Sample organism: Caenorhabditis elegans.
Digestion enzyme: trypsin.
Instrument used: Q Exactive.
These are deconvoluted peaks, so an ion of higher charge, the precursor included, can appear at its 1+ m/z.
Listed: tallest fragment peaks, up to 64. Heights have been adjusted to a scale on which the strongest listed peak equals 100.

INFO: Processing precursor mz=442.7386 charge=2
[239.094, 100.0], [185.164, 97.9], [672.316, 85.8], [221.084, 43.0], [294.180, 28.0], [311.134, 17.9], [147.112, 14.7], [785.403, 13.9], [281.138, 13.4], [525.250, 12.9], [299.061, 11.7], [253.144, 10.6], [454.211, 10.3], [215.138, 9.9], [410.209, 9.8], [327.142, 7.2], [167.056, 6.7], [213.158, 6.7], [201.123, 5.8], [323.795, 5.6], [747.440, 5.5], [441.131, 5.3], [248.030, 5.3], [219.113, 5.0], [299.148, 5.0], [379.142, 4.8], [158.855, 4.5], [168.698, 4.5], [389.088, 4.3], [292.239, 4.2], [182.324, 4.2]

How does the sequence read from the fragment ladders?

Precursor record: m/z 442.7386 | charge 2+ | neutral mass 883.463 Da.

The y ladder begins at 19.018 (water plus a proton) and is read from the C-terminus:
y1 147.112: +128.094 = K
y2 294.180: +147.068 = F
y3 454.211: +160.031 = C(+57.02)
y4 525.250: +71.039 = A
y5 672.316: +147.066 = F
y6 785.403: +113.087 = L/I
Delta (MH+ - last y): 99.07 = V

The matching peptide is VLFAC[Carbamidomethyl]FK; 883.463 Da is its calculated mass. Caveat: nothing in these steps tells L from I.

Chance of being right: 0.99
Marked peaks: {"147.112": "y1", "294.180": "y2", "454.211": "y3", "525.250": "y4", "672.316": "y5", "785.403": "y6", "213.158": "b2", "185.164": "a2", "219.113": "internal FA", "379.142": "internal FAC[Carbamidomethyl]"}